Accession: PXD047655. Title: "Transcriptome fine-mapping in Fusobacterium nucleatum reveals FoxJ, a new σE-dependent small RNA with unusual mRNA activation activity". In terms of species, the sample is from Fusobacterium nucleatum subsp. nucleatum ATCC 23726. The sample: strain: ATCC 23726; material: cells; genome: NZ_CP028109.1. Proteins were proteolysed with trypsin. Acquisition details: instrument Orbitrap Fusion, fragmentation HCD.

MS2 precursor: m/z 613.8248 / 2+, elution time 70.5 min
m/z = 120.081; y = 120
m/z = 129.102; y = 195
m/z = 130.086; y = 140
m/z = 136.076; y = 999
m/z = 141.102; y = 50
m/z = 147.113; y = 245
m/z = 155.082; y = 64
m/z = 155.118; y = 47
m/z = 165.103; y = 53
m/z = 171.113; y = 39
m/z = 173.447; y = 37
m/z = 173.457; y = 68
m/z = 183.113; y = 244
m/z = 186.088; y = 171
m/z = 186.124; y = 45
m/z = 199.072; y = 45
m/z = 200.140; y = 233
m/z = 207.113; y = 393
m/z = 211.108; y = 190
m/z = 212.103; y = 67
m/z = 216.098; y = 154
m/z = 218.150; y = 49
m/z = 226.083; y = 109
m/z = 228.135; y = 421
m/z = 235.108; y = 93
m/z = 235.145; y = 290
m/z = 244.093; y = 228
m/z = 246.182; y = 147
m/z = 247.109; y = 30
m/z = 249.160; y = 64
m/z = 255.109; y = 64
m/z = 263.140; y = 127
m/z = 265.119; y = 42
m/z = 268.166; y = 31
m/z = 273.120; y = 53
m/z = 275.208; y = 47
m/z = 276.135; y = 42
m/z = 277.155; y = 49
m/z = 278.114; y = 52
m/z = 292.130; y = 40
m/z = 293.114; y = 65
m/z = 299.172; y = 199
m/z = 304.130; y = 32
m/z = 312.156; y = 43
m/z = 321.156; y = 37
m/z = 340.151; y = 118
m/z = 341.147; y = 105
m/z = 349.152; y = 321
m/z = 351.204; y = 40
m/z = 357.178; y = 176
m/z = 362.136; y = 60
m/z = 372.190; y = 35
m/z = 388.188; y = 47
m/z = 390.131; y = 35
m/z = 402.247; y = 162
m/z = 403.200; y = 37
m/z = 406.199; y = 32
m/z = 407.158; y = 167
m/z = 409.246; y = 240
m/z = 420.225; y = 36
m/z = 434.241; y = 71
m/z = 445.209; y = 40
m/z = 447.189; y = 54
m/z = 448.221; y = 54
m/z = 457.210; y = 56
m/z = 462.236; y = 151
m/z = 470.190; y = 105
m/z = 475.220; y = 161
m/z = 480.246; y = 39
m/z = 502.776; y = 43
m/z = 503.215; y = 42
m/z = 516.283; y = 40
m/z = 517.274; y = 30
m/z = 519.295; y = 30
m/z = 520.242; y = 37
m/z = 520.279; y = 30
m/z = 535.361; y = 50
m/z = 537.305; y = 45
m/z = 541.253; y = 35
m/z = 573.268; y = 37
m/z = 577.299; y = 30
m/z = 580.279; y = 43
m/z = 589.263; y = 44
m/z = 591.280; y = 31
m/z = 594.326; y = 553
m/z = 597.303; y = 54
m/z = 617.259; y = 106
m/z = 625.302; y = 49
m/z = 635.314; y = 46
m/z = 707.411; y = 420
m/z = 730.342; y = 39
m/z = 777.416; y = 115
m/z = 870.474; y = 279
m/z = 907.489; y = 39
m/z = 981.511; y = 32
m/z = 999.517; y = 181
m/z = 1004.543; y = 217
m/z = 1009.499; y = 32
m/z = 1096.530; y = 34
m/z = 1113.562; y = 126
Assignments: 147.113: y1 +K, 246.182: y2 +V, 409.246: y3 +Y, 537.305: y4 +Q, 594.326: y5 +G, 707.411: y6 +L, 870.474: y7 +Y, 999.517: y8 +E, 1113.562: y9 +N, 228.135: b2 +IN, 357.178: b3 +E, 520.242: b4 +Y, 129.102: y1-H2O, 130.086: y1-NH3, 519.295: y4-H2O, 520.279: y4-NH3, 577.299: y5-NH3, 981.511: y8-H2O, 1096.530: y9-NH3, 211.108: b2-NH3, 340.151: b3-NH3, 503.215: b4-NH3, 200.140: a2, 171.113: int(LG), 186.088: int(GQ), 216.098: int(NE-CO), 226.083: int(NE-H2O), 235.145: int(YV-CO), 244.093: int(NE), 249.160: int(YL-CO), 263.140: int(YV), 265.119: int(EY-CO), 277.155: int(YL), 292.130: int(QY), 293.114: int(EY), 299.172: int(LGQ), 388.188: int(EYL-H2O), 406.199: int(EYL), 407.158: int(NEY), 448.221: int(GQYV), 136.076: imm(Y)
First choice: INEYLGQYVK (almost certain)
Modified residues: none | Elemental formula: C57H87N13O17 | Monoisotopic mass: 1225.6343 Da | Precursor error: +0.6 ppm | Explained intensity: 61% | Cleavages seen: 9 of 9 | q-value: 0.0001 | Protein's organism: Fusobacterium nucleatum | Measured neutral mass: 1225.635 Da | Residues the ladder does not order: none
Apparently also in the isolation window: AYNLGSQVPNEEFIKK (3+, m/z 612.99): 235.108: b2, 275.208: y2, 349.152: b3, 462.236: b4, 535.361: y4, 907.489: y7, 1004.543: y8